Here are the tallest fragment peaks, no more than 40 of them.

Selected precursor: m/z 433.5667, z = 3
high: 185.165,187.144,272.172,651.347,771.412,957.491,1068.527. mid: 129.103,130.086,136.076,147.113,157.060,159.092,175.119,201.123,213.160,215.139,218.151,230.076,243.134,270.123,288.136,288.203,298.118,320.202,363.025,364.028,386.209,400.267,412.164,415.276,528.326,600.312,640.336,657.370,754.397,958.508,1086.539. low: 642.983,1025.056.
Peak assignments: 159.09 -> imm W | 175.12 -> y1 | 185.17 -> a2 | 213.16 -> b2 | 215.14 -> int. LE-CO | 243.13 -> int. LE | 272.17 -> y2 | 386.21 -> y6 2+ | 400.27 -> y3 | 528.33 -> y4 | 600.31 -> y9 2+ | 657.37 -> y5 | 771.41 -> y6 | 957.49 -> y7 | 1068.53 -> y8-H2O | 1086.54 -> y8
Likeliest peptide: VLEWNEQKPR (firm, 99%)
PTMs: none
Chemical formula: C58H91N17O17
Precursor mass error: +0.3 ppm
Matched intensity: 57%
Backbone bonds with an ion: 9 of 9
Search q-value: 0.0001
Taxon: Trichoplusia ni
Order not shown by the fragments: none

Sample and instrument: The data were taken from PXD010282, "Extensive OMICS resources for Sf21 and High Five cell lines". The study's record names Spodoptera frugiperda and Trichoplusia ni. The sample: strain: High Five; material: cells; extract: tryptic peptides, high pH reversed-phase prefractionated; method: MaxQuant Andromeda peak list, HCD FTMS. The protease used was trypsin. Processing: isotope clusters collapsed and converted to charge 1; other peaks left as measured.